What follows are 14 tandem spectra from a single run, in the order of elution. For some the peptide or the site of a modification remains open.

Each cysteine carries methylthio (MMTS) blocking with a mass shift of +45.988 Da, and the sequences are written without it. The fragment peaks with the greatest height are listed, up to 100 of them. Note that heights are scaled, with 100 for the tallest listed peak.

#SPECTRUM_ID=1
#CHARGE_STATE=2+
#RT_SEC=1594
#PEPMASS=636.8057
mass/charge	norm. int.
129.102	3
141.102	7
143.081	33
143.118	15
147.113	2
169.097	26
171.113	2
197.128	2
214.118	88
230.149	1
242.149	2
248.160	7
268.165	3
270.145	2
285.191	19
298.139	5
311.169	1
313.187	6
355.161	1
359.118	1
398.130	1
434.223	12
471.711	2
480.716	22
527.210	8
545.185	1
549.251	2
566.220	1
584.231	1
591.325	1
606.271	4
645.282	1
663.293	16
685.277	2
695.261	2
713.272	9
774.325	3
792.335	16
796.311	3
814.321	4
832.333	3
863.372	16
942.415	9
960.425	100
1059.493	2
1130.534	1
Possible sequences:
1. AAAVPAEGGDGETK: 99%
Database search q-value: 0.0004; Residues the ladder does not order: G11-E12
Explained peaks: y1-18 = 129.102; int PA-28 = 141.102; b2 = 143.081; int AV-28 = 143.118; y1 = 147.113; int PA = 169.097; int AV = 171.113; int VP = 197.128; b3 = 214.118; y2-18 = 230.149; int AAV = 242.149; y2 = 248.160; int AVP = 268.165; a4 = 285.191; int PAE = 298.139; b4 = 313.187; int PAEG = 355.161; int EGGD = 359.118; y4 = 434.223; y10-18^2 = 471.711; y10^2 = 480.716; int PAEGGD = 527.210; y5 = 549.251; y6 = 606.271; y7-18 = 645.282; y7 = 663.293; y8-18 = 774.325; y8 = 792.335; y9 = 863.372; y10-18 = 942.415; y10 = 960.425; y11 = 1059.493; y12 = 1130.534

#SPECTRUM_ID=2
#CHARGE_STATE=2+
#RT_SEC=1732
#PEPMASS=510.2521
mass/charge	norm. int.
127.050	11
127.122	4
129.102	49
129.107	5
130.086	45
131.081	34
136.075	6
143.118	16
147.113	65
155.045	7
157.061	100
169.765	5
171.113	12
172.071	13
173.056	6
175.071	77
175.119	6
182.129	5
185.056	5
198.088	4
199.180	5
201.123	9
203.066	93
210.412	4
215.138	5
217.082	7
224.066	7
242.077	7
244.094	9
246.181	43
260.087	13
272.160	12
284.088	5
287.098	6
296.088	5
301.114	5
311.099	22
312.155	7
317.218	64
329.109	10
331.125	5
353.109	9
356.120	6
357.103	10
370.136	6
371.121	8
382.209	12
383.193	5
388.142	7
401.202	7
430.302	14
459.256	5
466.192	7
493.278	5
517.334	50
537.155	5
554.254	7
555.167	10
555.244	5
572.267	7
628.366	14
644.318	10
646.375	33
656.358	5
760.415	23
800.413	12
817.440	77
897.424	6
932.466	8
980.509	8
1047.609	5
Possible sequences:
1. SN(deam)GNESIAVK: 98%
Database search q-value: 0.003; Residues the ladder does not order: none
Explained peaks: y1-18 = 129.102; y1-17 = 130.086; int AV-28 = 143.118; y1 = 147.113; int AV = 171.113; int GN = 172.071; int N(deam)G = 173.056; a2 = 175.071; b2-18 = 185.056; int SI = 201.123; b2 = 203.066; int ES = 217.082; b3-18 = 242.077; int NE = 244.094; y2 = 246.181; b3 = 260.087; int SIA = 272.160; int N(deam)GN = 287.098; int GNE = 301.114; y3 = 317.218; int NES = 331.125; b4-18 = 356.120; b4-17 = 357.103; int GNES = 388.142; int ESIA = 401.202; y4 = 430.302; y5 = 517.334; y6-18 = 628.366; y6 = 646.375; y7 = 760.415; y8-17 = 800.413; y8 = 817.440; y9 = 932.466

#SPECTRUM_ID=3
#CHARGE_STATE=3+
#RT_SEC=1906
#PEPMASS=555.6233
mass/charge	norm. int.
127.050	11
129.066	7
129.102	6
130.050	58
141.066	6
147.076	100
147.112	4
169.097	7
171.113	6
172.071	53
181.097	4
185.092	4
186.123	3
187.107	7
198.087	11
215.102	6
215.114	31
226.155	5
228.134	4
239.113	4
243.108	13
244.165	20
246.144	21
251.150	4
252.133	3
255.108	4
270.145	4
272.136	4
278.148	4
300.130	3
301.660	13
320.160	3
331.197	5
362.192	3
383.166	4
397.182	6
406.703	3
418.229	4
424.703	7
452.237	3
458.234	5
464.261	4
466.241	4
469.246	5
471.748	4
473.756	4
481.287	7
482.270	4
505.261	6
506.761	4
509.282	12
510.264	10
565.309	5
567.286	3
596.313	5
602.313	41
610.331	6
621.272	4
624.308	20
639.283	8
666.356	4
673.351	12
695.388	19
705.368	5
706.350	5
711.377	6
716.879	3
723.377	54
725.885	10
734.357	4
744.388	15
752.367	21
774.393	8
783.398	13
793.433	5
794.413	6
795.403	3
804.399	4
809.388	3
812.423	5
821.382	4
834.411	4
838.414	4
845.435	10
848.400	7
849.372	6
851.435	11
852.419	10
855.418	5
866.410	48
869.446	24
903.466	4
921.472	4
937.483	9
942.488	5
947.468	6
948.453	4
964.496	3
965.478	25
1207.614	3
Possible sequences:
1. VDSRPPAPTAAPSSSPK: 99%
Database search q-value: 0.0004; Residues the ladder does not order: S3-R4, P6-A7
Explained peaks: y1-18 = 129.102; y1 = 147.112; a2 = 187.107; b2 = 215.102; y2-18 = 226.155; y2 = 244.165; int APT-18 = 252.133; int APT = 270.145; b5^2 = 278.148; y6^2 = 301.660; y3 = 331.197; b7^2 = 362.192; y4 = 418.229; b9-18^2 = 452.237; b4 = 458.234; y10^2 = 471.748; y5 = 505.261; y6 = 602.313; y7 = 673.351; a7 = 695.388; b7-18 = 705.368; b7-17 = 706.350; y15-18^2 = 716.879; b7 = 723.377; y15^2 = 725.885; y8 = 744.388; y16-18^2 = 774.393; y16^2 = 783.398; y9 = 845.435; b9-18 = 903.466; b9 = 921.472; y10 = 942.488

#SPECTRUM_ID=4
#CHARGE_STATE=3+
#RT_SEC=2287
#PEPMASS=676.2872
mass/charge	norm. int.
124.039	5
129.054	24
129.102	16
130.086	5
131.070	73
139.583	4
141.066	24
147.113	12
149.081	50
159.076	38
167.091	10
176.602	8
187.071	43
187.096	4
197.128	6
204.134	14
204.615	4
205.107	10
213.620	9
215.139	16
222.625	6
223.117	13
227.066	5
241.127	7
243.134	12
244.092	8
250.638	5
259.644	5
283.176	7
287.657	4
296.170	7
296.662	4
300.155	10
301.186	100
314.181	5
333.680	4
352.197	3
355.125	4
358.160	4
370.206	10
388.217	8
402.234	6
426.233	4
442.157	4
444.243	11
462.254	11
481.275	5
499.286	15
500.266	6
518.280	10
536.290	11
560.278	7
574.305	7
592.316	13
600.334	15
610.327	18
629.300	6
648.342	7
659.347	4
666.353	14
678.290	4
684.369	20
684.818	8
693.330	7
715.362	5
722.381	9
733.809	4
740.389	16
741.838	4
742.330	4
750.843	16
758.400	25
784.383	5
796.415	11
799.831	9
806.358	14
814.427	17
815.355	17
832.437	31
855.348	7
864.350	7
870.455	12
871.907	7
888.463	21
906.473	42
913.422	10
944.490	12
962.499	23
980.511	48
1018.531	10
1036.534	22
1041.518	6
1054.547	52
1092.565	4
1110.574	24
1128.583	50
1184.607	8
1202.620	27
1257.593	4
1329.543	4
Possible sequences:
1. GEIEDQSEKES(ph)DTPTPGK: 90%
2. GEIEDQS(ph)EKESDTPTPGK: 5%
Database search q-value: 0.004; Residues the ladder does not order: G1-E2, D5-Q6, S7-S11
Explained peaks for the first candidate: y1-18 = 129.102; y1-17 = 130.086; y1 = 147.113; a2 = 159.076; b2 = 187.071; y2 = 204.134; y3-18 = 283.176; b3 = 300.155; y3 = 301.186; int IED = 358.160; y4 = 402.234; y5-18 = 481.275; y5 = 499.286; y6 = 600.334; y12-98^2 = 629.300; y12^2 = 678.290; y13-98^2 = 693.330; y7 = 715.362; y13-17^2 = 733.809; y14-98^2 = 750.843; y8-98 = 784.383; y14^2 = 799.831; y15-18^2 = 855.348; y15^2 = 864.350; y16-98^2 = 871.907; y9-98 = 913.422; y10-98 = 1041.518; y12-98 = 1257.593; b12-98 = 1329.543

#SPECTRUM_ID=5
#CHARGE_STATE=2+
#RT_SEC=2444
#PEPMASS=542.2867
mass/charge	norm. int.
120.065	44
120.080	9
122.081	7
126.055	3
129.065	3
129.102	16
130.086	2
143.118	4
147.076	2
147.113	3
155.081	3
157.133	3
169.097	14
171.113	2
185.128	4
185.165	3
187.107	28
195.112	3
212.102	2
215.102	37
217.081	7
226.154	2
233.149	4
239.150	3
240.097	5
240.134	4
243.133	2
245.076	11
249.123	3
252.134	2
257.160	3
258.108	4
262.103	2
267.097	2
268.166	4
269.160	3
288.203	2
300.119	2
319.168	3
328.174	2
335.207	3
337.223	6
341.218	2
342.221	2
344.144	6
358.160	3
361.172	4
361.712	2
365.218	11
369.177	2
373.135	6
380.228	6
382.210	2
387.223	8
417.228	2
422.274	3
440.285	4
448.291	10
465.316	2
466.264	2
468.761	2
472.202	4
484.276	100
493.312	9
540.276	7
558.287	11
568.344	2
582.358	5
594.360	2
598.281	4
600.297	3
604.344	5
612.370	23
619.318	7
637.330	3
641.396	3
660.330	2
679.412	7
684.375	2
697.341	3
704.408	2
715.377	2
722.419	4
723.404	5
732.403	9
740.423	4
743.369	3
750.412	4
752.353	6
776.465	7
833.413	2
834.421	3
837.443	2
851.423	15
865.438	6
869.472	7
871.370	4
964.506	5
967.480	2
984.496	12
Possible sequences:
1. VDEQKPPGIT: 99%
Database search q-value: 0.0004; Residues the ladder does not order: P7-G8
Explained peaks: y1 = 120.065; int GI-28 = 143.118; int PG = 155.081; int GI = 171.113; a2 = 187.107; int PP = 195.112; b2 = 215.102; int DE-28 = 217.081; int KP = 226.154; y2 = 233.149; int EQ-18 = 240.097; int DE = 245.076; int PPG = 252.134; int QK = 257.160; int EQ = 258.108; int PGI = 268.166; b3 = 344.144; y7-18^2 = 361.712; int PPGI = 365.218; int DEQ = 373.135; int KPPG = 380.228; y4 = 387.223; y5-18 = 466.264; b4 = 472.202; y5 = 484.276; y6-18 = 594.360; b5 = 600.297; y6 = 612.370; y7-18 = 722.419; y7-17 = 723.404; y7 = 740.423; b8-18 = 833.413; b8-18 13C = 834.421; b8 = 851.423; y8 = 869.472; b9 = 964.506; y9 = 984.496

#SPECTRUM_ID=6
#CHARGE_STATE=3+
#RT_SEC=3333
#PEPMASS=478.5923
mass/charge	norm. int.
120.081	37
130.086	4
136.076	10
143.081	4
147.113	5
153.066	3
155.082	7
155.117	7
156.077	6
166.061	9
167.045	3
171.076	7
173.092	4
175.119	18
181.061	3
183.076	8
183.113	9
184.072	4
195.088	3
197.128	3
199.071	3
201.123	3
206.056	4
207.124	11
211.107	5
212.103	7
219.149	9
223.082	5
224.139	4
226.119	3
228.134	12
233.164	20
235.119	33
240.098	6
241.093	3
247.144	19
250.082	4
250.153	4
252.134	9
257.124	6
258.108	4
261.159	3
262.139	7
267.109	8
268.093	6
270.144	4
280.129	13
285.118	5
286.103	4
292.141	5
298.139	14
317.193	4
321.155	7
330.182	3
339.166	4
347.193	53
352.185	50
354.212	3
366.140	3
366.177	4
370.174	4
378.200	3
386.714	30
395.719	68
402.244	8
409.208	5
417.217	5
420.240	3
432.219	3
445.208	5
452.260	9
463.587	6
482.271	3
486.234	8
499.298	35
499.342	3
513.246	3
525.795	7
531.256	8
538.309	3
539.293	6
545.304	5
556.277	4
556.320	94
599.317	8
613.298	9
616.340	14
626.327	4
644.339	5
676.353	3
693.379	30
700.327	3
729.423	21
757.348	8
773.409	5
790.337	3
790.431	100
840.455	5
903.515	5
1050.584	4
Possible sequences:
1. NS(-h2o)TVFIPHGPGAVR: 85%
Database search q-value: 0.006; Residues the ladder does not order: N1-S2, G11-V13
Explained peaks: imm F = 120.081; int S(-h2o)T-28 = 143.081; int S(-h2o)T-18 = 153.066; int GP = 155.082; a2 = 156.077; b2-18 = 166.061; b2-17 = 167.045; int S(-h2o)T = 171.076; y1 = 175.119; int TV-18 = 183.113; b2 = 184.072; int HG = 195.088; int TV = 201.123; int PH-28 = 207.124; int GPG = 212.103; int VF-28 = 219.149; int PGA = 226.119; int GAV = 228.134; int FI-28 = 233.164; int PH = 235.119; int VF = 247.144; y5^2 = 250.153; int S(-h2o)TV-18 = 252.134; a3 = 257.124; int FI = 261.159; b3-18 = 267.109; b3-17 = 268.093; int S(-h2o)TV = 270.144; b3 = 285.118; int PHG = 292.141; y7^2 = 347.193; b4-18 = 366.177; y8^2 = 395.719; y4 = 402.244; y9^2 = 452.260; y5-17 = 482.271; y5 = 499.298; b5-18 = 513.246; y10^2 = 525.795; b5 = 531.256; y6-17 = 539.293; y6 = 556.320; b6-18 = 626.327; b6 = 644.339; y7-17 = 676.353; y7 = 693.379; y8-17 = 773.409; y8 = 790.431; y9 = 903.515; y10 = 1050.584

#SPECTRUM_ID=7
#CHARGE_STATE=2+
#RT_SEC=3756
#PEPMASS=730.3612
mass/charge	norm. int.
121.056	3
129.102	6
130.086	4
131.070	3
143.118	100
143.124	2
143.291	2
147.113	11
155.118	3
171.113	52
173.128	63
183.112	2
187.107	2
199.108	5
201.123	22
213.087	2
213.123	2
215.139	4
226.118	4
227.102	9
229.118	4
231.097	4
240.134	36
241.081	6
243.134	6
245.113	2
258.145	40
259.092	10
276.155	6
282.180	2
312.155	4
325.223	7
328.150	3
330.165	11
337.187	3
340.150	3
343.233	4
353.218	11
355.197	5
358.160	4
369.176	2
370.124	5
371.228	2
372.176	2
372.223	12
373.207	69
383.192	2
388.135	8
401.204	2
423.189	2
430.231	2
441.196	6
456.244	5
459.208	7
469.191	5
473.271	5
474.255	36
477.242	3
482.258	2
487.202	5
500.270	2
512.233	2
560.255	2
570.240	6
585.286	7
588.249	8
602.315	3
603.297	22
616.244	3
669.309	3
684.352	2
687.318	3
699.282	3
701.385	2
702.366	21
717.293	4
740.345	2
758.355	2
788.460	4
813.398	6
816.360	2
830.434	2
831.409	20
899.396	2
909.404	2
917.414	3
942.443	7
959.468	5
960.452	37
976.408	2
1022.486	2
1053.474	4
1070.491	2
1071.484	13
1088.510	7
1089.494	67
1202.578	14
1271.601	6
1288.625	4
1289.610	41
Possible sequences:
1. AVSIEEEVETPQ(deam)K: 99%
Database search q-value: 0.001; Residues the ladder does not order: A1-V2
Explained peaks: y1-18 = 129.102; y1-17 = 130.086; a2 = 143.118; y1 = 147.113; b2 = 171.113; int SI-28 = 173.128; int SI-18 = 183.112; int VS = 187.107; int TP = 199.108; int SI = 201.123; int ET-18 = 213.087; int IE-28 = 215.139; int PQ(deam) = 227.102; int EV = 229.118; int ET = 231.097; b3-18 = 240.134; int EE-18 = 241.081; int IE = 243.134; b3 = 258.145; int EE = 259.092; y2 = 276.155; int SIE-18 = 312.155; int ETP = 328.150; int SIE = 330.165; int EEV-18 = 340.150; a4 = 343.233; b4-18 = 353.218; y3-18 = 355.197; int EEV = 358.160; int EEE-18 = 370.124; b4 = 371.228; int IEE = 372.176; y3 = 373.207; int EEE = 388.135; y4-18 = 456.244; int SIEE = 459.208; y4 = 474.255; b5-18 = 482.258; int EEEV = 487.202; b5 = 500.270; y5-18 = 585.286; y5 = 603.297; y6-18 = 684.352; y6 = 702.366; b7-18 = 740.345; b7 = 758.355; y7-18 = 813.398; y7 = 831.409; y8-18 = 942.443; y8 = 960.452; y9-18 = 1071.484; y9 = 1089.494; y10 = 1202.578; y11-18 = 1271.601; y11 = 1289.610

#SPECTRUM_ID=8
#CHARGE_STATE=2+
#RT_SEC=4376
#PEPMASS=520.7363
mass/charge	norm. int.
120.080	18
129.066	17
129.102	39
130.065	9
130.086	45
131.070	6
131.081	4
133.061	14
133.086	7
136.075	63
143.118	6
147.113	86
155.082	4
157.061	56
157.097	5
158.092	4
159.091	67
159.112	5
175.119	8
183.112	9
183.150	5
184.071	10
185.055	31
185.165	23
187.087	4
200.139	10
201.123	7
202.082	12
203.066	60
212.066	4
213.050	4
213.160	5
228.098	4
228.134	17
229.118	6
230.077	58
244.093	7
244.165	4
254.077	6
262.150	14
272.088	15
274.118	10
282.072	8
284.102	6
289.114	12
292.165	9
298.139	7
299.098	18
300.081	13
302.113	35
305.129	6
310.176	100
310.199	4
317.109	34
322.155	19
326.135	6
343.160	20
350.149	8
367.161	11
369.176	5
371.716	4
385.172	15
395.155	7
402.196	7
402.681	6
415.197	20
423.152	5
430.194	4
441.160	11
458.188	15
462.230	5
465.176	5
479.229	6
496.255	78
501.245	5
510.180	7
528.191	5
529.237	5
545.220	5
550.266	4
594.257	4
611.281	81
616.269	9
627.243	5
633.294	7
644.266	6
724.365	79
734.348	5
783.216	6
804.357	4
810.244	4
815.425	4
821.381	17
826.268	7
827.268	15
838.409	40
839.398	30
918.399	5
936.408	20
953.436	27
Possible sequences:
1. SN(deam)NLDWYK: 75%
2. SNN(deam)LDWYK: 20%
Explained peaks for the first candidate: y1-18 = 129.102; y1-17 = 130.086; imm Y = 136.075; y1 = 147.113; imm W = 159.091; b2-18 = 185.055; int NL-28 = 200.139; int LD-28 = 201.123; int N(deam)N-28 = 202.082; b2 = 203.066; int NL = 228.134; int LD = 229.118; int N(deam)N = 230.077; int DW-28 = 274.118; a3 = 289.114; y2-18 = 292.165; b3-18 = 299.098; b3-17 = 300.081; int DW = 302.113; y2 = 310.176; b3 = 317.109; int WY-28 = 322.155; int N(deam)NL = 343.160; int WY = 350.149; a4 = 402.196; int LDW = 415.197; b4 = 430.194; int N(deam)NLD = 458.188; int DWY = 465.176; y3-17 = 479.229; y3 = 496.255; b5-17 = 528.191; int NLDW = 529.237; b5 = 545.220; y4-17 = 594.257; y4 = 611.281; y5 = 724.365; y6-17 = 821.381; y6 = 838.409; y7-17 = 936.408; y7 = 953.436

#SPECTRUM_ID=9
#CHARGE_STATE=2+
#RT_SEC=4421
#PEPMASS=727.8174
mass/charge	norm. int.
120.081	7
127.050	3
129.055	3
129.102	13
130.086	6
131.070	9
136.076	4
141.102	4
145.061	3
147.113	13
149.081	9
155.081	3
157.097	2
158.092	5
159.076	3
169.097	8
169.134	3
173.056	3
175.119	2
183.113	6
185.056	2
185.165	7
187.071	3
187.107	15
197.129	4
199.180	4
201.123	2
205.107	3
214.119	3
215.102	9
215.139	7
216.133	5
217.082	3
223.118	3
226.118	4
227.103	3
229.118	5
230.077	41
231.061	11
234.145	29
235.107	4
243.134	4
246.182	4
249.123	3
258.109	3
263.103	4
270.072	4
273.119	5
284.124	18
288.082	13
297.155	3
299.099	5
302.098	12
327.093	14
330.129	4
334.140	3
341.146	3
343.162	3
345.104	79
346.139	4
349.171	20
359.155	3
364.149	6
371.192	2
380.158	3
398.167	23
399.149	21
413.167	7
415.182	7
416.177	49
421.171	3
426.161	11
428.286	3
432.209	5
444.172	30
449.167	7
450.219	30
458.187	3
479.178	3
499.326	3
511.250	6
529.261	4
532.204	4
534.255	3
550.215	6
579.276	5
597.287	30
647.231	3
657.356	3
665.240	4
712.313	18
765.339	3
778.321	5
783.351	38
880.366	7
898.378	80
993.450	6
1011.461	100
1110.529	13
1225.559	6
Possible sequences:
1. GGDDVIDADFTDSK: 99%
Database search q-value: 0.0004; Residues the ladder does not order: G1-D3
Explained peaks: imm F = 120.081; y1-18 = 129.102; y1-17 = 130.086; int GD-28 = 145.061; y1 = 147.113; int DA-28 = 159.076; int GD = 173.056; int DA = 187.071; int DV-28 = 187.107; int ID-28 = 201.123; int DV = 215.102; y2-18 = 216.133; int TD = 217.082; int ID = 229.118; b3 = 230.077; int DD = 231.061; y2 = 234.145; int DF-28 = 235.107; int FT = 249.123; int DF = 263.103; int GDD = 288.082; int DAD = 302.098; b4-18 = 327.093; int DDV = 330.129; int ADF = 334.140; b4 = 345.104; int DFT-18 = 346.139; y3 = 349.171; int DFT = 364.149; int IDAD = 415.182; a5 = 416.177; b5-18 = 426.161; y4-18 = 432.209; b5 = 444.172; int DADF = 449.167; y4 = 450.219; int DFTD = 479.178; y5-18 = 579.276; y5 = 597.287; y6 = 712.313; y7-18 = 765.339; y7 = 783.351; y8-18 = 880.366; y8 = 898.378; y9-18 = 993.450; y9 = 1011.461; y10 = 1110.529; y11 = 1225.559

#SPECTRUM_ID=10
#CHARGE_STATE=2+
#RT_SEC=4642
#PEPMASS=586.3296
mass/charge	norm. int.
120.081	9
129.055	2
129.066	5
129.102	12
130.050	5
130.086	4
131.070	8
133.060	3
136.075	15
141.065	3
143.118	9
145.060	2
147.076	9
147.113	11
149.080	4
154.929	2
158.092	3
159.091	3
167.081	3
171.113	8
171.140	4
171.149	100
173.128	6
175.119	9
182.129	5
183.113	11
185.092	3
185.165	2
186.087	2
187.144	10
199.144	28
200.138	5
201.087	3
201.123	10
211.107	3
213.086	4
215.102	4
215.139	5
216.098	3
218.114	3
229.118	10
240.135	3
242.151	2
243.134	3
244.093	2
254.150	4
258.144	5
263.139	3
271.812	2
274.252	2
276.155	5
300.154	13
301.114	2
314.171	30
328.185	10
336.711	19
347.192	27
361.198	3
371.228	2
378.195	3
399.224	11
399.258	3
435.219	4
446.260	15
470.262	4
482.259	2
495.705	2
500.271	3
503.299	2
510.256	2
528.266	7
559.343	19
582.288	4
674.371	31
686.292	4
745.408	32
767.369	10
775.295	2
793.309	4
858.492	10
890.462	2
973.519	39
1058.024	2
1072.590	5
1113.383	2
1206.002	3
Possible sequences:
1. VVDLAN(deam)LVAEK: 99%
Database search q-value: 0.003; Residues the ladder does not order: none
Explained peaks: y1-18 = 129.102; y1-17 = 130.086; int VA-28 = 143.118; y1 = 147.113; int VA = 171.113; a2 = 171.149; b2 = 199.144; int AE = 201.087; int DL-28 = 201.123; int VD = 215.102; int DL = 229.118; y2-18 = 258.144; y2 = 276.155; int DLA = 300.154; b3 = 314.171; int VDL = 328.185; y3 = 347.192; int VDLA = 399.224; y4 = 446.260; y5 = 559.343; y6 = 674.371; y7 = 745.408; y8 = 858.492; y9 = 973.519; y10 = 1072.590

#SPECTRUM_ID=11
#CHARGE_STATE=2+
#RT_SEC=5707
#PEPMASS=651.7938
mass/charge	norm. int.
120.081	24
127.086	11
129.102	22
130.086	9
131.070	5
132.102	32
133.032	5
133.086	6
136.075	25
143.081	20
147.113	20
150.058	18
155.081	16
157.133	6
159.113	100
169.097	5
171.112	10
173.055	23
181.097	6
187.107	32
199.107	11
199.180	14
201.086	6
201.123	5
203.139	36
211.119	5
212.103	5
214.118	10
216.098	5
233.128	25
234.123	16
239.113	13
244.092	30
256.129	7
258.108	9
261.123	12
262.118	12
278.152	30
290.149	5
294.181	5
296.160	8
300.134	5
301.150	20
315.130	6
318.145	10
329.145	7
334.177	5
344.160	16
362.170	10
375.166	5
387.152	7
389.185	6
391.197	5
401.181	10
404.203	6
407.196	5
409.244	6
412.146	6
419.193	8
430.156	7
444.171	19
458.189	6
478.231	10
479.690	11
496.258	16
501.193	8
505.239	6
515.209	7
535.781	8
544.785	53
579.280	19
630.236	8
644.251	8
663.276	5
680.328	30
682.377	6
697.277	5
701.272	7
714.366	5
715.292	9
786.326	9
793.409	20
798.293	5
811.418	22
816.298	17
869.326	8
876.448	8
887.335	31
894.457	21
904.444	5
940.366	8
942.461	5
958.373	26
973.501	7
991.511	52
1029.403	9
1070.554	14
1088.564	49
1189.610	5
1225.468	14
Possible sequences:
1. DGAADAEADAAAAAL: 99%
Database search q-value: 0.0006; Residues the ladder does not order: D1-G2
Explained peaks: y1 = 132.102; b2 = 173.055; y2 = 203.139; a3 = 216.098; b3 = 244.092; b4 = 315.130; b5-18 = 412.146; b5 = 430.156; b6 = 501.193; b7 = 630.236; b8 = 701.272; b9-18 = 798.293; b9 = 816.298; b10-18 = 869.326; b10 = 887.335; b11-18 = 940.366; b11 = 958.373; b12 = 1029.403

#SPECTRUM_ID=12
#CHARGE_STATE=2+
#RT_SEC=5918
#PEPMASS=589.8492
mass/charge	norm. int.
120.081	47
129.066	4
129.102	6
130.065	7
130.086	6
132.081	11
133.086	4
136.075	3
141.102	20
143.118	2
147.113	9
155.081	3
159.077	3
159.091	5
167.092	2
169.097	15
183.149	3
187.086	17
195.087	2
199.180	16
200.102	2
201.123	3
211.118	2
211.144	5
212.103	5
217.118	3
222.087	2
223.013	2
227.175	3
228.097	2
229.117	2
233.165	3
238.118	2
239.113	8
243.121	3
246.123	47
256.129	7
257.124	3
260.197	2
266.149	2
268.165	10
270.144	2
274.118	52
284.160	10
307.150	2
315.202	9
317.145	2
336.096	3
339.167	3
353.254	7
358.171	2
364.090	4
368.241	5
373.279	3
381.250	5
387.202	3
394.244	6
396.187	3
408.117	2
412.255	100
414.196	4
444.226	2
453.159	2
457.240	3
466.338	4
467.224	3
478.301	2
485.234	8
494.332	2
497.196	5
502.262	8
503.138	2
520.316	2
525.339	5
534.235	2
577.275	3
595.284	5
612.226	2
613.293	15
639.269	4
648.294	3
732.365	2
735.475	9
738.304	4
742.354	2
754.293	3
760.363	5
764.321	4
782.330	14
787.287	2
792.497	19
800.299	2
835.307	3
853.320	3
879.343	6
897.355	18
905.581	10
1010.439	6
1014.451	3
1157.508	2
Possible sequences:
1. SWLGPLIPPAK: 99%
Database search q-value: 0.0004; Residues the ladder does not order: S1-W2, P5-L6, P9-A10
Explained peaks: y1-18 = 129.102; y1-17 = 130.086; y1 = 147.113; imm W = 159.091; y2-17 = 201.123; a2 = 246.123; int PPA = 266.149; int LGP = 268.165; b2 = 274.118; y3 = 315.202; y7^2 = 368.241; int LGPL = 381.250; b3 = 387.202; y4-18 = 394.244; y4 = 412.255; b4 = 444.226; y5 = 525.339; y7 = 735.475; y8 = 792.497; y9 = 905.581

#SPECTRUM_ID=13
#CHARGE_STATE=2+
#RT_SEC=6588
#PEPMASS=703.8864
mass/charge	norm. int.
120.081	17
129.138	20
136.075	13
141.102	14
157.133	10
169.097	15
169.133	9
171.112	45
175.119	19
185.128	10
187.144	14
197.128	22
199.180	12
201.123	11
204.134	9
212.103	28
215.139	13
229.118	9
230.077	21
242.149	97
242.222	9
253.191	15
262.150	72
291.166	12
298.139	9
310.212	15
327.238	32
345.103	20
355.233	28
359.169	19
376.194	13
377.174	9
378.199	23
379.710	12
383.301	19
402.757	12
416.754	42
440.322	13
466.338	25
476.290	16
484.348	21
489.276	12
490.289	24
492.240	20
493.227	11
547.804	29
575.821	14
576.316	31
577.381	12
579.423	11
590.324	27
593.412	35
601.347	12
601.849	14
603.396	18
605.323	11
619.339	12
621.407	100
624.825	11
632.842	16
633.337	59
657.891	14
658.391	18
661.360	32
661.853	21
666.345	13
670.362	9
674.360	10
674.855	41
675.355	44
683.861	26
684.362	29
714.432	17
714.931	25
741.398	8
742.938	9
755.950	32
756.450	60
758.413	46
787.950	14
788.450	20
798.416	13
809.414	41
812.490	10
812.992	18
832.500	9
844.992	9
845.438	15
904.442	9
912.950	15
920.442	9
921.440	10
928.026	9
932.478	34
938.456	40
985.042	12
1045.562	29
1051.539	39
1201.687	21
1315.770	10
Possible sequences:
1. LGALLEGFLNSSGK isolated at M+1: 99%
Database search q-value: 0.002; Residues the ladder does not order: L1-G2, G7-F8, G13-K14
Explained peaks: imm F = 120.081; b2 = 171.112; y2 = 204.134; b3 = 242.149; y3 = 291.166; a4 = 327.238; b4 = 355.233; y4 = 378.199; y5 = 492.240; y6 = 605.323; y8 = 809.414; y9-18 = 920.442; y9-18 13C = 921.440; y9 = 938.456; y10 = 1051.539

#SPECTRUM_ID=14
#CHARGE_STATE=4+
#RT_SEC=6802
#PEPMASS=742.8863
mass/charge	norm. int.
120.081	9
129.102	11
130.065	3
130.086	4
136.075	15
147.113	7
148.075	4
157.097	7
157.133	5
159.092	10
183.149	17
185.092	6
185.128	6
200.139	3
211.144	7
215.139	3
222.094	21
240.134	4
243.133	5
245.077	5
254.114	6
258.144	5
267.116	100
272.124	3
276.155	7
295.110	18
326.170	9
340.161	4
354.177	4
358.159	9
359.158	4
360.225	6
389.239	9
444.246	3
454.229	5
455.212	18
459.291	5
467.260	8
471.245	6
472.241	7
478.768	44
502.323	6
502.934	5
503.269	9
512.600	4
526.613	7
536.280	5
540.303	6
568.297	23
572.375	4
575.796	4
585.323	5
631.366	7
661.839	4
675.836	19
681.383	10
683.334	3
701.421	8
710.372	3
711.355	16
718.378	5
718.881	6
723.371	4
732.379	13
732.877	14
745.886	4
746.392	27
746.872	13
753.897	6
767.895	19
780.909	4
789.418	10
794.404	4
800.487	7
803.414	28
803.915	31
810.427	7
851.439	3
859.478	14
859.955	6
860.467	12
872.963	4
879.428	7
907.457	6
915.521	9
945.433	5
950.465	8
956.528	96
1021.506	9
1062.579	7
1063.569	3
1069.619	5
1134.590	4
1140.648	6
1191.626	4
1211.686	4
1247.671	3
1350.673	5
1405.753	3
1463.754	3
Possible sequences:
1. MYPSSSLLGQHKDEAIAALPIDELIEK: 99%
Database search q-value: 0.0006; Residues the ladder does not order: M1-Y2, P3-L8, G9-I16
Explained peaks: y1-18 = 129.102; y1-17 = 130.086; imm Y = 136.075; y1 = 147.113; int PSS-18 = 254.114; y2-18 = 258.144; a2 = 267.116; int PSS = 272.124; y2 = 276.155; b2 = 295.110; int PID = 326.170; int IDE = 358.159; int PSSS = 359.158; y3 = 389.239; int PIDE = 455.212; int IDEL = 471.245; int PSSSL = 472.241; y8^2 = 478.768; y4 = 502.323; int PIDEL = 568.297; int PSSSLL = 585.323; y5 = 631.366; int PIDELI = 681.383; y6 = 746.392; y7 = 859.478; b8 = 879.428; b18^2 = 950.465; y8 = 956.528; y9 = 1069.619; y10 = 1140.648; y11 = 1211.686

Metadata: Biological source: Marchantia polymorpha. The protein sample was treated with trypsin for digestion. The instrument was Orbitrap Exploris 480, and the fragmentation method was HCD.